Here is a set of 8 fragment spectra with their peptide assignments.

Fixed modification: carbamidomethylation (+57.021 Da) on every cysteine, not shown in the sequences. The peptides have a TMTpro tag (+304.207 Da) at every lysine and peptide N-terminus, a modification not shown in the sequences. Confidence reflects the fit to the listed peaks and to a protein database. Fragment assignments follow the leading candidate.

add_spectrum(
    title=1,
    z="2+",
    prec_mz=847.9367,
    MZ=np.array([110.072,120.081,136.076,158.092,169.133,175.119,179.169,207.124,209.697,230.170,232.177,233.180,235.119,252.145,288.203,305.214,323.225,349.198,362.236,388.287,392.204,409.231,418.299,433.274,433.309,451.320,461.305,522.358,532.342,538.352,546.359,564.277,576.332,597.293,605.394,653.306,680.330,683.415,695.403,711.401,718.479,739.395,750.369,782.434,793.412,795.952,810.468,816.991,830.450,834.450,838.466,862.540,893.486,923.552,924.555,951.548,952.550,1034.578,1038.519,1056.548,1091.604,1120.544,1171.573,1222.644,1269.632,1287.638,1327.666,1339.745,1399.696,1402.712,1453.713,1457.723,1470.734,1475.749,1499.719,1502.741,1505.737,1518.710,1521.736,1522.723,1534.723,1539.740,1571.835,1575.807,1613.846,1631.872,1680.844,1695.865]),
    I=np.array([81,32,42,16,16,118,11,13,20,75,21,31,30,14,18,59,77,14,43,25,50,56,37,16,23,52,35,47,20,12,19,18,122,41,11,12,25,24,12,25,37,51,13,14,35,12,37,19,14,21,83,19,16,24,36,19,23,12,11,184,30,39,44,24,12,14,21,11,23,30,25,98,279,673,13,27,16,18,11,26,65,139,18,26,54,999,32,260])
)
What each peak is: 110.072 = imm H, 136.076 = imm Y, 158.092 = y1-NH3, 175.119 = y1, 305.214 = tag ion, 362.236 = b1, 392.204 = y3-NH3, 409.231 = y3, 433.309 = a2, 461.305 = b2, 576.332 = b3, 597.293 = y5, 680.330 = y6-CH4SO, 711.401 = a4, 739.395 = b4, 793.412 = y7-CH4SO, 810.468 = a5, 838.466 = b5, 923.552 = a6, 951.548 = b6, 1034.578 = b7-CH4SO, 1091.604 = b8-CH4SO, 1222.644 = b9-CH4SO, 1502.741 = b11-H2O
Best hit: GVDYVIM(ox)GMPHR (prob. 98%)
Formula: C68[13C]7H120N18[15N]2O20S2 | Calculated mass: 1693.8605 Da | Cleavages seen: 9 of 11 | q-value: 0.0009 | Protein match: 2-oxoglutarate dehydrogenase complex component E1 (OGDH, A0A9F2NUW0) | Neutral mass: 1693.859 Da

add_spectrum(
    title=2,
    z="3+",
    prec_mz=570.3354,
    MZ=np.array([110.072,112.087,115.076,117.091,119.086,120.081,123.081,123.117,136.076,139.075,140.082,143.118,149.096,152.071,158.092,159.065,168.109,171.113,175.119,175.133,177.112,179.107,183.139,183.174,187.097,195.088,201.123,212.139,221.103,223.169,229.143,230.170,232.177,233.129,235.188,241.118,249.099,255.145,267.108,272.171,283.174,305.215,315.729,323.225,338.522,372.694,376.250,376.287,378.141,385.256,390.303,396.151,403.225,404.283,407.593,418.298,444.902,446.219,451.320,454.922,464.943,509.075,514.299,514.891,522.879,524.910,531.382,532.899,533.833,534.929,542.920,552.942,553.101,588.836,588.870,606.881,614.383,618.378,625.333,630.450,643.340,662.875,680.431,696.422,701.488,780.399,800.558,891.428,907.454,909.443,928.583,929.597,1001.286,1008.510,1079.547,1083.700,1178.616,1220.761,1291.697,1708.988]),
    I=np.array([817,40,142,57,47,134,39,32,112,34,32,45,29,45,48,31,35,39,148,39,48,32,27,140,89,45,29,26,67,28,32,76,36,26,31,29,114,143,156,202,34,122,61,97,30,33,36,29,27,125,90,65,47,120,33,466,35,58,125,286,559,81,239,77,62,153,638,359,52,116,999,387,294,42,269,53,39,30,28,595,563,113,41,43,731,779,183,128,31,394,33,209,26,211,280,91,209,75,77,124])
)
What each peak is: 110.072 = imm H, 112.087 = imm R-NH3, 143.118 = VA-CO internal, 158.092 = y1-NH3, 171.113 = VA internal, 175.119 = y1, 249.099 = EH-H2O internal, 255.145 = y2-NH3, 267.108 = EH internal, 272.171 = y2, 305.215 = tag ion, 378.141 = EHE-H2O internal, 385.256 = y3, 390.303 = a1, 396.151 = EHE internal, 418.298 = b1, 446.219 = y7-H2O^2, 514.299 = y4, 531.382 = b2, 533.833 = b7^2, 625.333 = y5-H2O, 630.450 = b3, 643.340 = y5, 662.875 = b9^2, 701.488 = b4, 780.399 = y6, 800.558 = b5, 891.428 = y7-H2O, 909.443 = y7, 929.597 = b6, 1008.510 = y8, 1079.547 = y9, 1178.616 = y10, 1291.697 = y11, 1708.988 = precursor
Best hit: LIVAVEHEEIPR (prob. 99%)
Formula: C71[13C]7H130N18[15N]2O22 | Calculated mass: 1707.9844 Da | Cleavages seen: 11 of 11 | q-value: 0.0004 | Protein match: L-2-hydroxyglutarate dehydrogenase, mitochondrial (L2HGDH, A0A9F2NQW5) | Neutral mass: 1707.984 Da

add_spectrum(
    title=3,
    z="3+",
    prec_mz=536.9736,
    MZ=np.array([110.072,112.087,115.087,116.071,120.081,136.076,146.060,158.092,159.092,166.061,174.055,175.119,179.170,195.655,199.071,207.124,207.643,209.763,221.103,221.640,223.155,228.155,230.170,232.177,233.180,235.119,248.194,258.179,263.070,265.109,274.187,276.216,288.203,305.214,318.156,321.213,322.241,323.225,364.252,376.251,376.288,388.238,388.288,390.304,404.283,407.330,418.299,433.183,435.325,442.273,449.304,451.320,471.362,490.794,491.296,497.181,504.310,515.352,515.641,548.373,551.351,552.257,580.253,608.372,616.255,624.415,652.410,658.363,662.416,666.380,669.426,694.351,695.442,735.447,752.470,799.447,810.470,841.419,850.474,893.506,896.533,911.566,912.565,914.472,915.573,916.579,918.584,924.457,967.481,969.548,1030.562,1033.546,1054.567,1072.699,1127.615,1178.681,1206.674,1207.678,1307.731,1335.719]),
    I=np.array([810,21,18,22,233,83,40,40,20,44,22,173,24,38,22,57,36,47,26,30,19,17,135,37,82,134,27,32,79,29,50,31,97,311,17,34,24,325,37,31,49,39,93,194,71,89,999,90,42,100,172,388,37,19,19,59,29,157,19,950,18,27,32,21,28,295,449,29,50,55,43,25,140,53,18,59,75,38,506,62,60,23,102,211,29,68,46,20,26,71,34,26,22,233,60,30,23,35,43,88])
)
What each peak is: 110.072 = imm H, 120.081 = imm F, 207.124 = PH-CO internal, 235.119 = PH internal, 263.070 = M(ox)D internal, 305.214 = tag ion, 390.304 = a1, 418.299 = b1, 451.320 = y1, 497.181 = PHM(ox)D internal, 515.352 = b2, 515.641 = precursor-CH4SO^3, 548.373 = y2, 624.415 = a3, 652.410 = b3, 695.442 = y3, 735.447 = b4-CH4SO, 799.447 = b4, 810.470 = y4, 850.474 = b5-CH4SO, 893.506 = y5-CH4SO, 914.472 = b5, 1030.562 = y6-CH4SO, 1127.615 = y7-CH4SO
Best hit: IPHM(ox)DFPK (prob. 99%)
Formula: C62[13C]14H119N13[15N]4O18S | Calculated mass: 1607.8991 Da | Cleavages seen: 7 of 7 | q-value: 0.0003 | Protein match: Neuroblast differentiation-associated protein AHNAK-like (LOC103049786, A0A9F3QUL8) | Neutral mass: 1607.899 Da

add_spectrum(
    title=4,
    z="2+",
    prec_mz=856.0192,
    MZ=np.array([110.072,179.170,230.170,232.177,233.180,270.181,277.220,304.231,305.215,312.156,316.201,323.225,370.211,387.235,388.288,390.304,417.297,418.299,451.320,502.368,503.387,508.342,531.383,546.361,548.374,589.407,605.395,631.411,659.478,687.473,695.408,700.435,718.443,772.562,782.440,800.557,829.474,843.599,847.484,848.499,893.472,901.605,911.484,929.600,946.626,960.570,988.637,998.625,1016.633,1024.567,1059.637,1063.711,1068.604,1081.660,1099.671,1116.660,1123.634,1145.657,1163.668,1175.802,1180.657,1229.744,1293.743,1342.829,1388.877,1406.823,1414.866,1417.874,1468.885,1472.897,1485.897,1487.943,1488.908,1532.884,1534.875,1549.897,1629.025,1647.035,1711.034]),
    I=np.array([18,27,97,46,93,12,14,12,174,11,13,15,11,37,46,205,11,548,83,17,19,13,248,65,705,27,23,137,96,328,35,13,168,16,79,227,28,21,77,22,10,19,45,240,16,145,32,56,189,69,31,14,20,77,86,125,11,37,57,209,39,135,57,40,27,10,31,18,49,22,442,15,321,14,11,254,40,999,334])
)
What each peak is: 270.181 = LGV internal, 305.215 = tag ion, 390.304 = a1, 418.299 = b1, 451.320 = y1, 503.387 = a2, 531.383 = b2, 548.374 = y2, 631.411 = y3-CH4SO, 659.478 = a4, 687.473 = b4, 695.408 = y3, 718.443 = y4-CH4SO, 772.562 = a5, 782.440 = y4, 800.557 = b5, 847.484 = y5-CH4SO, 893.472 = y5-H2O, 901.605 = a6, 911.484 = y5, 929.600 = b6, 960.570 = y6-CH4SO, 988.637 = a7, 998.625 = b7-H2O, 1016.633 = b7, 1024.567 = y6, 1059.637 = y7-CH4SO, 1099.671 = b8-CH4SO, 1116.660 = y8-CH4SO, 1123.634 = y7, 1145.657 = b8-H2O, 1163.668 = b8, 1180.657 = y8, 1229.744 = y9-CH4SO, 1293.743 = y9, 1711.034 = precursor
Best hit: ILGVLESM(ox)PK (prob. 99%)
Formula: C65[13C]14H137N13[15N]4O21S | Calculated mass: 1710.0247 Da | Cleavages seen: 9 of 9 | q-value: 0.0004 | Protein match: NADH dehydrogenase [ubiquinone] 1 alpha subcomplex subunit 5 (NDUFA5, A0A9F2N1C2) | Neutral mass: 1710.024 Da

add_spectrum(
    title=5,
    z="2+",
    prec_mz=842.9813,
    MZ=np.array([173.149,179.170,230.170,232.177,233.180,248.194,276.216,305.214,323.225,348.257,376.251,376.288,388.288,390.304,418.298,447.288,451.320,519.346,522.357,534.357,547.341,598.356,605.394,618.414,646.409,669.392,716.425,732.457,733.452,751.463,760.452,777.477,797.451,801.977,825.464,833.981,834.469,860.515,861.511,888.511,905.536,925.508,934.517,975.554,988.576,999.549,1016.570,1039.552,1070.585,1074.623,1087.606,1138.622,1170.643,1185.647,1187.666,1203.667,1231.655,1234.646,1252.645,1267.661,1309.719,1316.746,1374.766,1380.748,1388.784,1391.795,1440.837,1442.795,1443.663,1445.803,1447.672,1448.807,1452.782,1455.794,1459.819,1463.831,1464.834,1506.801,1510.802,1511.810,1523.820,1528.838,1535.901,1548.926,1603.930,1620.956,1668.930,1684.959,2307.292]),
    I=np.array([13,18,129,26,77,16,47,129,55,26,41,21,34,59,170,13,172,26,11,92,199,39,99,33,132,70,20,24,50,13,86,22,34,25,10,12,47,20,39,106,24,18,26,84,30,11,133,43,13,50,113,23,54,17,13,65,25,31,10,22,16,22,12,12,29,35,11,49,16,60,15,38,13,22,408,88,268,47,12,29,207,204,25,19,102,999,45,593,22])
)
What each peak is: 305.214 = tag ion, 390.304 = a1, 418.298 = b1, 451.320 = y1, 519.346 = a2, 534.357 = y2-CH4SO, 547.341 = b2, 598.356 = y2, 605.394 = y3-CH4SO, 618.414 = a3, 646.409 = b3, 669.392 = y3, 732.457 = a4, 733.452 = y4-CH4SO, 760.452 = b4, 797.451 = y4, 833.981 = precursor-H2O^2, 834.469 = precursor-NH3^2, 860.515 = a5, 861.511 = y5-CH4SO, 888.511 = b5, 925.508 = y5, 975.554 = y6-CH4SO, 988.576 = a6, 999.549 = b6-NH3, 1016.570 = b6, 1039.552 = y6, 1070.585 = b7-NH3, 1074.623 = y7-CH4SO, 1087.606 = b7, 1138.622 = y7, 1170.643 = b8-CH4SO, 1203.667 = y8-CH4SO, 1234.646 = b8, 1267.661 = y8, 1684.959 = precursor
Best hit: LEVNQQAM(ox)K (prob. 99%)
Formula: C60[13C]14H127N15[15N]4O22S | Calculated mass: 1683.9475 Da | Cleavages seen: 8 of 8 | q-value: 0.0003 | Protein match: Myosin-9 (MYH9, A0A9F2QYK1) | Neutral mass: 1683.948 Da

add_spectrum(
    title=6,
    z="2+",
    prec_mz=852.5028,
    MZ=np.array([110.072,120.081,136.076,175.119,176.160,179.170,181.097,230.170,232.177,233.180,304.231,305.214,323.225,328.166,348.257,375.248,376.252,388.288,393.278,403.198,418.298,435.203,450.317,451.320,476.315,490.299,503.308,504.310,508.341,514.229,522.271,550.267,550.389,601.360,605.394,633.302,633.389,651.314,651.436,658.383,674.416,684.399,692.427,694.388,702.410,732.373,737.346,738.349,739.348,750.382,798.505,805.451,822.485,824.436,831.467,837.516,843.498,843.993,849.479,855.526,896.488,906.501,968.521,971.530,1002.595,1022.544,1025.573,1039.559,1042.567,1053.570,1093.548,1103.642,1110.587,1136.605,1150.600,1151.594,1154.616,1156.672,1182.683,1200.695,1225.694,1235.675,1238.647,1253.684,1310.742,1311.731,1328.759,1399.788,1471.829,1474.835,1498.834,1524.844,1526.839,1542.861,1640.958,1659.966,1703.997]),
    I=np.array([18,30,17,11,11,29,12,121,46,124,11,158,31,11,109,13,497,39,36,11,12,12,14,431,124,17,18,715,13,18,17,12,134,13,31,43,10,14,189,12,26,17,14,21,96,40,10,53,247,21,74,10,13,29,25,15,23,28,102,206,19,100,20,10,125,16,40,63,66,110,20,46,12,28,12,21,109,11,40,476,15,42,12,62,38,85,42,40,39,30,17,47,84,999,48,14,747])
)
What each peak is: 120.081 = imm F, 305.214 = tag ion, 348.257 = a1, 376.252 = b1, 403.198 = PTFG internal, 451.320 = y1, 476.315 = a2, 504.310 = b2, 550.267 = PTFGF internal, 550.389 = y2, 601.360 = b3, 651.314 = PTFGFT internal, 651.436 = y3, 674.416 = a4, 684.399 = b4-H2O, 702.410 = b4, 798.505 = y4, 831.467 = b5-H2O, 837.516 = y5-H2O, 843.498 = precursor-H2O^2, 843.993 = precursor-NH3^2, 849.479 = b5, 855.526 = y5, 906.501 = b6, 1002.595 = y6, 1025.573 = a7, 1053.570 = b7, 1103.642 = y7, 1136.605 = b8-H2O, 1154.616 = b8, 1182.683 = y8-H2O, 1200.695 = y8, 1225.694 = a9, 1235.675 = b9-H2O, 1253.684 = b9, 1310.742 = y9-H2O, 1311.731 = y9-NH3, 1328.759 = y9, 1703.997 = precursor
Best hit: AQPTFGFTVK (prob. 99%)
Formula: C68[13C]14H128N14[15N]4O20 | Calculated mass: 1702.9903 Da | Cleavages seen: 9 of 9 | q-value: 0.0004 | Protein match: Avidin-like (LOC103064171, A0A9F3QW55) | Neutral mass: 1702.991 Da

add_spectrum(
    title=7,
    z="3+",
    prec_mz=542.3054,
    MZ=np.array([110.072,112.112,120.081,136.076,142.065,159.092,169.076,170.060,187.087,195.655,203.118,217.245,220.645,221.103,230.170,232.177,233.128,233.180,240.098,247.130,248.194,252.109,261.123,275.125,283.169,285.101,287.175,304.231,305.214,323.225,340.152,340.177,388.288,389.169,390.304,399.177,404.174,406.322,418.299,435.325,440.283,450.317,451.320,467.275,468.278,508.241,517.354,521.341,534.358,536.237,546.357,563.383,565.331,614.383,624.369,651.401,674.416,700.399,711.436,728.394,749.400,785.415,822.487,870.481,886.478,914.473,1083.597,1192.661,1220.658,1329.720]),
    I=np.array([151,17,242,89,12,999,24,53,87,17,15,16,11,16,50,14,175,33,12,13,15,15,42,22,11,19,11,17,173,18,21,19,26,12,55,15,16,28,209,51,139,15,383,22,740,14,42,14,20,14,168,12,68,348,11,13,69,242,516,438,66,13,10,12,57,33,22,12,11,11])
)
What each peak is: 136.076 = imm Y, 159.092 = imm W, 233.128 = PY-CO internal, 261.123 = PY internal, 305.214 = tag ion, 440.283 = a1, 451.320 = y1, 468.278 = b1, 565.331 = b2, 614.383 = y2, 700.399 = a3, 711.436 = y3, 728.394 = b3, 886.478 = a4, 914.473 = b4
Best hit: YPYWPYK (prob. 99%)
Formula: C70[13C]14H115N11[15N]4O17 | Calculated mass: 1623.8946 Da | Cleavages seen: 6 of 6 | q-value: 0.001 | Protein match: ATP synthase subunit d, mitochondrial (ATP5PD, A0A9F5MX11) | Neutral mass: 1623.894 Da

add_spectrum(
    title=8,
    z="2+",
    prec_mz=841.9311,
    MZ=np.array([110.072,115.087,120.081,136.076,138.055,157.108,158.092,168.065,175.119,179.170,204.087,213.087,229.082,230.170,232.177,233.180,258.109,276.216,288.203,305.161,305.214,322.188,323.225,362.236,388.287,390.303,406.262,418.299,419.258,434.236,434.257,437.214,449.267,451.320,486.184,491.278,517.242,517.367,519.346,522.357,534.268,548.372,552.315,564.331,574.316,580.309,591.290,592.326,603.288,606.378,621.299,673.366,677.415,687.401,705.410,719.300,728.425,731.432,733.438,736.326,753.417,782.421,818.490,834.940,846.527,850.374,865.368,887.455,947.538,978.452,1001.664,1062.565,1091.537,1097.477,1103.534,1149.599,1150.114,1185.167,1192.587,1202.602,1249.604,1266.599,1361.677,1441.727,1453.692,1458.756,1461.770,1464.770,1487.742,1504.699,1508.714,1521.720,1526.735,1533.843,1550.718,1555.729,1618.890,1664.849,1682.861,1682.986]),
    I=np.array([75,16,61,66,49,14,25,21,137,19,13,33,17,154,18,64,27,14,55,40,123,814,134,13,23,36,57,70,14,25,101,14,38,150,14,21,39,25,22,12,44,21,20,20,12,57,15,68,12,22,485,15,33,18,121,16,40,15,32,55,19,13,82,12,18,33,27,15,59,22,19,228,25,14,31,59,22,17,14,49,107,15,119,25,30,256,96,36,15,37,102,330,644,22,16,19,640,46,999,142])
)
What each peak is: 120.081 = imm F, 157.108 = y1-H2O, 158.092 = y1-NH3, 175.119 = y1, 305.161 = y2-NH3, 305.214 = tag ion, 322.188 = y2, 406.262 = a1, 434.257 = b1, 437.214 = y3, 491.278 = b2, 517.242 = y4-NH3, 534.268 = y4, 564.331 = a3, 574.316 = b3-H2O, 592.326 = b3, 603.288 = y5-H2O, 621.299 = y5, 677.415 = a4, 687.401 = b4-H2O, 705.410 = b4, 719.300 = y6-NH3, 736.326 = y6, 818.490 = b5, 865.368 = y7, 947.538 = b6, 978.452 = y8, 1062.565 = b7, 1091.537 = y9, 1149.599 = b8, 1192.587 = y10, 1249.604 = y11, 1361.677 = b10, 1682.861 = precursor
Best hit: EGTLIEDSPDFR (prob. 99%)
Formula: C67[13C]7H116N16[15N]2O26 | Calculated mass: 1681.8484 Da | Cleavages seen: 11 of 11 | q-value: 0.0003 | Protein match: Myopalladin (MYPN, A0A9F5MU78) | Neutral mass: 1681.848 Da

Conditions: Source organism: Python bivittatus. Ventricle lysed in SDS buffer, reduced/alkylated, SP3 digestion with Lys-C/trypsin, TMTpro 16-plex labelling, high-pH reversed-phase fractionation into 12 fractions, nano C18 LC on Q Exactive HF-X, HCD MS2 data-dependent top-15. Cleavage enzyme: trypsin. The mass spectrometer was Q Exactive HF-X. Fragments with a clear isotope pattern were recalculated as singly charged ions.